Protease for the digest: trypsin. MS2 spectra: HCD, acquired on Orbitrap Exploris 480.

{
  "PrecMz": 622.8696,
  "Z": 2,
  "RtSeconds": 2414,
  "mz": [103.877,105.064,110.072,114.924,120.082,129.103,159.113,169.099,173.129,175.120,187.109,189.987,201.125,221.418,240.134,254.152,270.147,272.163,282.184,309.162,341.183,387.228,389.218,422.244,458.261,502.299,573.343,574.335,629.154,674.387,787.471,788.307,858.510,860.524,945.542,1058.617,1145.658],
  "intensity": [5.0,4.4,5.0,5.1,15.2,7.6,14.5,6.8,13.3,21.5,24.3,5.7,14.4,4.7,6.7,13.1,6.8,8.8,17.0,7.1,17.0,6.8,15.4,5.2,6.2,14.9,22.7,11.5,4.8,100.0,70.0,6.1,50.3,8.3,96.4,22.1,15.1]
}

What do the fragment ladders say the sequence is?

The precursor at m/z 622.8696, charge 2+, has a neutral mass of 1243.725 Da.

y series from the C-terminal end, starting value H2O + H+ (19.018):
y1 175.120: +156.102 = R
y3 389.218: +214.098 = possibly D + V (order not shown)
y4 502.299: +113.081 = L/I
y5 573.343: +71.044 = A
y6 674.387: +101.044 = T
y7 787.471: +113.084 = L/I
y8 858.510: +71.039 = A
y9 945.542: +87.032 = S
y10 1058.617: +113.075 = L/I
y11 1145.658: +87.041 = S
Step from the last y ion to MH+: 99.07 = V

b series from the N-terminal end, starting value H+ (1.007):
b2 187.109: +186.102 = possibly S + V (order not shown)
b4 387.228: +200.119 = possibly L/I + S, or T + V (order not shown)
b5 458.261: +71.033 = A

What the steps support is VSLSALTAL[gap 214.098]R; they leave the rest open. Read L as L or I.

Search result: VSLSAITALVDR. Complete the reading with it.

VD accounts for the 214.098 gap (calc. 214.095).
Calculated mass 1243.714 Da; observed 1243.725 Da.

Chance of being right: 99%
Peak annotations:
m/z 175.120: y1
m/z 389.218: y3
m/z 502.299: y4
m/z 573.343: y5
m/z 674.387: y6
m/z 787.471: y7
m/z 858.510: y8
m/z 945.542: y9
m/z 1058.617: y10
m/z 1145.658: y11
m/z 187.109: b2
m/z 387.228: b4
m/z 458.261: b5
m/z 169.099: b2-H2O
m/z 282.184: b3-H2O
m/z 159.113: a2
m/z 173.129: int SL-CO
m/z 201.125: int SL
m/z 254.152: int LSA-H2O
m/z 272.163: int LSA